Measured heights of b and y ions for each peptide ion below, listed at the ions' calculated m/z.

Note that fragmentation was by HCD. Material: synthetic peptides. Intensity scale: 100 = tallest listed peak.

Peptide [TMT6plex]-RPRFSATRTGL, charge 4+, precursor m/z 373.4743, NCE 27
132.102 -- 56 [y(1)]
189.123 -- 26 [y(2)]
193.639 -- 85 [b(1)++]
213.813 -- 21 [b(3)+++]
262.836 -- 9 [b(4)+++]
290.171 -- 15 [y(3)]
291.847 -- 35 [b(5)+++]
315.526 -- 9 [b(6)+++]
320.216 -- 18 [b(3)++]
349.208 -- 9 [b(7)+++]
401.242 -- 24 [b(8)+++]
446.272 -- 59 [y(4)]
453.932 -- 56 [b(10)+++]
523.309 -- 9 [b(7)++]
547.320 -- 85 [y(5)]
553.309 -- 100 [y(10)++]
618.357 -- 32 [y(6)]
705.389 -- 21 [y(7)]
852.457 -- 12 [y(8)]

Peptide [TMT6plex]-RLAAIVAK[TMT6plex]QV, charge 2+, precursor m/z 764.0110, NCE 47
377.760 -- 9 [b(5)++]
386.271 -- 100 [b(1)]
499.355 -- 17 [b(2)]
570.393 -- 16 [b(3)]
603.403 -- 28 [y(3)]
641.430 -- 55 [b(4)]
674.440 -- 42 [y(4)]
754.514 -- 34 [b(5)]
773.508 -- 19 [y(5)]
853.582 -- 19 [b(6)]
886.592 -- 8 [y(6)]
924.619 -- 28 [b(7)]
1028.667 -- 6 [y(8)]
1141.751 -- 7 [y(9)]

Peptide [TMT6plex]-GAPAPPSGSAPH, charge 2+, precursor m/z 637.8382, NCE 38
156.077 -- 75 [y(1)]
253.130 -- 100 [y(2)]
287.192 -- 8 [b(1)]
324.167 -- 4 [y(3)]
358.229 -- 29 [b(2)]
455.282 -- 6 [b(3)]
468.220 -- 5 [y(5)]
526.319 -- 96 [b(4)]
623.371 -- 7 [b(5)]
652.305 -- 3 [y(7)]
749.358 -- 12 [y(8)]
807.456 -- 4 [b(7)]
864.478 -- 6 [b(8)]
951.510 -- 26 [b(9)]
1022.547 -- 22 [b(10)]

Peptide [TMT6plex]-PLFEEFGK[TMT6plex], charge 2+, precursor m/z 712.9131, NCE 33
327.223 -- 7 [b(1)]
376.276 -- 33 [y(1)]
433.297 -- 67 [y(2)]
440.307 -- 100 [b(2)]
580.366 -- 67 [y(3)]
587.375 -- 51 [b(3)]
709.408 -- 52 [y(4)]
716.418 -- 46 [b(4)]
838.451 -- 35 [y(5)]
845.461 -- 30 [b(5)]
985.519 -- 32 [y(6)]
992.529 -- 12 [b(6)]
1049.551 -- 5 [b(7)]
1098.603 -- 9 [y(7)]

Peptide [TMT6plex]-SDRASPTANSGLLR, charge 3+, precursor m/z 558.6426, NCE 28
175.119 -- 81 [y(1)]
294.669 -- 25 [b(3)++]
330.187 -- 12 [b(4)++]
373.703 -- 38 [b(5)++]
432.229 -- 19 [b(2)]
458.309 -- 6 [y(4)]
464.764 -- 44 [y(9)++]
472.754 -- 12 [b(7)++]
508.272 -- 12 [b(8)++]
545.341 -- 12 [y(5)]
565.294 -- 19 [b(9)++]
608.810 -- 6 [b(10)++]
621.849 -- 44 [y(12)++]
637.320 -- 69 [b(11)++]
659.383 -- 19 [y(6)]
693.862 -- 100 [b(12)++]
730.421 -- 19 [y(7)]
750.404 -- 56 [b(13)++]
831.468 -- 6 [y(8)]
928.521 -- 19 [y(9)]

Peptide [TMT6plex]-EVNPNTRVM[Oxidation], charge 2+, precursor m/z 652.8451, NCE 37
166.053 -- 15 [y(1)]
265.122 -- 8 [y(2)]
359.213 -- 47 [b(1)]
458.281 -- 35 [b(2)]
520.788 -- 86 [b(7)++]
522.270 -- 2 [y(4)]
570.322 -- 21 [b(8)++]
572.324 -- 100 [b(3)]
636.313 -- 2 [y(5)]
669.377 -- 30 [b(4)]
733.366 -- 14 [y(6)]
783.420 -- 45 [b(5)]
847.409 -- 8 [y(7)]
884.468 -- 14 [b(6)]
946.477 -- 11 [y(8)]
1040.569 -- 3 [b(7)]